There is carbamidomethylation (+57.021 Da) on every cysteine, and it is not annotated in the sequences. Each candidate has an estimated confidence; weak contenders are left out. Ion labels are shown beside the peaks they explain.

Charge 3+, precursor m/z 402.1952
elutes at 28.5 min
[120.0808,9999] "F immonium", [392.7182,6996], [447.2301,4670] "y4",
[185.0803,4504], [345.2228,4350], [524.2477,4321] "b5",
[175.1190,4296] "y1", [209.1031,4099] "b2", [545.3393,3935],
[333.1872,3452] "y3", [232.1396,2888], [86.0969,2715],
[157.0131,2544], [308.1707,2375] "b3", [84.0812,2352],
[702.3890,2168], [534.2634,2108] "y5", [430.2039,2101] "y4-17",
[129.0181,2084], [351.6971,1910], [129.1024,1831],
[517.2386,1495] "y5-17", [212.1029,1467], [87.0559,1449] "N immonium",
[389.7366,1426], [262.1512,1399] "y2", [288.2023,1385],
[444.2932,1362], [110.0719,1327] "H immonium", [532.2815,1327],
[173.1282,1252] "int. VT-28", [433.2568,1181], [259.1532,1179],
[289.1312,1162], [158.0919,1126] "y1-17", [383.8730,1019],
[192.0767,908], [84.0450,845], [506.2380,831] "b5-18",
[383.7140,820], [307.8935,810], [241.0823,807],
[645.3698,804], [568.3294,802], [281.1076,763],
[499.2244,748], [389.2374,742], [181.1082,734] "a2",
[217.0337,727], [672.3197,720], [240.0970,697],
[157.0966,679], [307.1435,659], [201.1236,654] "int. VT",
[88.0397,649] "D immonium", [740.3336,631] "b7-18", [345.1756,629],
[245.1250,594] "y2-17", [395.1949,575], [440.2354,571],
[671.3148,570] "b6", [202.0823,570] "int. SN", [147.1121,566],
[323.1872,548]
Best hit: AHVTDFSNASR
Chance of being right: 99%
Also possible: nothing close
PTMs: none; Chemical formula: C50H77N17O18; Calculated monoisotopic mass: 1203.5632 Da; Explained intensity: 44%; Backbone bonds with an ion: 8 of 10; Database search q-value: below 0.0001; Protein match: Glycerol kinase (glpK, A0ABM5LU50); Residues the ladder does not order: A1-H2, T4-D5

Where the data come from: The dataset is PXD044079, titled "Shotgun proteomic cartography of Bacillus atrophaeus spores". The biological source of the sample is Bacillus atrophaeus ATCC 9372. Recorded for this sample: strain: ATCC 9372; material: spores; extract: SDS-PAGE single band, trypsin digest. Digestion: trypsin. Instrument for these spectra: Q Exactive HF.